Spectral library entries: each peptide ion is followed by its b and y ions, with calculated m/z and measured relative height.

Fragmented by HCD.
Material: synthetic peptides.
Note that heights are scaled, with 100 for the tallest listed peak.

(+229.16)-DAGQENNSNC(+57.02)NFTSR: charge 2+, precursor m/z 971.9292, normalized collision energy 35
175.119 34 y1
262.151 13 y2
345.197 100 b1
363.199 15 y3
416.234 33 b2
473.256 27 b3
510.267 13 y4
601.314 42 b4
624.310 12 y5
730.357 36 b5
784.341 10 y6
844.400 21 b6
898.384 11 y7
958.443 20 b7
985.416 17 y8
1045.475 11 b8
1099.458 12 y9
1159.518 12 b9
1213.501 24 y10
1319.548 5 b10
1342.544 13 y11
1433.591 6 b11
1470.603 4 y12
1527.624 14 y13
1580.660 5 b12
1598.661 30 y14
1768.739 6 b14

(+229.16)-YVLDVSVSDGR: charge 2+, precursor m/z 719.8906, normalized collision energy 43
175.119 36 y1
232.140 100 y2
347.167 4 y3
393.234 38 b1
434.199 4 y4
492.302 22 b2
533.268 4 y5
605.386 10 b3
620.300 6 y6
719.368 33 y7
720.413 71 b4
819.481 9 b5
834.395 4 y8
906.513 7 b6
947.479 5 y9
1046.548 6 y10
1264.662 3 b10

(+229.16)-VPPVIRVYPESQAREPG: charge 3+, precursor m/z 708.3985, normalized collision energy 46
173.092 45 y2
329.239 100 b1
426.291 9 b2
446.303 7 b6^2
458.236 3 y4
495.837 3 b7^2
523.344 2 b3
529.273 5 y5
577.368 5 b8^2
622.413 22 b4
657.331 2 y6
690.416 3 b10^2
733.932 3 b11^2
735.497 2 b5
744.363 13 y7
849.452 1 y15^2
873.406 3 y8
897.979 3 y16^2
970.459 15 y9
1024.578 3 b16^2
1133.522 6 y10
1232.591 4 y11

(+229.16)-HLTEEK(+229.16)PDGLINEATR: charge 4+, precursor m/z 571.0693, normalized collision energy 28
175.119 9 y1
240.660 3 b2^2
276.167 5 y2
291.184 14 b3^2
295.648 3 y5^2
347.204 22 y3
352.190 4 y6^2
355.705 7 b4^2
367.229 16 b1
399.573 44 b6^3
420.227 9 b5^2
431.924 3 b7^3
470.266 10 b8^3
476.246 22 y4
480.313 10 b2
489.273 46 b9^3
526.968 19 b10^3
543.283 19 y10^2
564.663 5 b11^3
581.361 6 b3
590.289 100 y5
598.856 100 b6^2
703.373 27 y6
704.895 10 b8^2
710.403 3 b4
721.912 6 y11^2
733.406 36 b9^2
786.433 4 y12^2
789.948 65 b10^2
846.490 11 b11^2
850.954 6 y13^2
873.479 9 y8
903.512 3 b12^2
988.506 3 y9
1085.559 13 y10

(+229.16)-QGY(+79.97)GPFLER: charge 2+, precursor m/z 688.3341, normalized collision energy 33
175.119 100 y1
304.162 24 y2
358.229 54 b1
415.250 11 b2
417.246 25 y3
564.314 3 y4
658.280 19 b3
661.367 11 y5
715.301 49 b4
718.388 12 y6
812.354 4 b5
959.423 46 b6
961.418 5 y7
1018.439 38 y8
1072.507 23 b7
1201.549 35 b8

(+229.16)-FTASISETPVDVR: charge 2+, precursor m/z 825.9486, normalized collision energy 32
175.119 11 y1
274.187 100 y2
377.239 11 b1
478.286 8 b2
549.323 5 b3
585.336 3 y5
636.355 8 b4
686.383 8 y6
749.440 8 b5
836.472 5 b6
902.458 5 y8
965.514 8 b7
1066.562 11 b8
1102.574 3 y10
1274.659 5 y12
1377.710 11 b11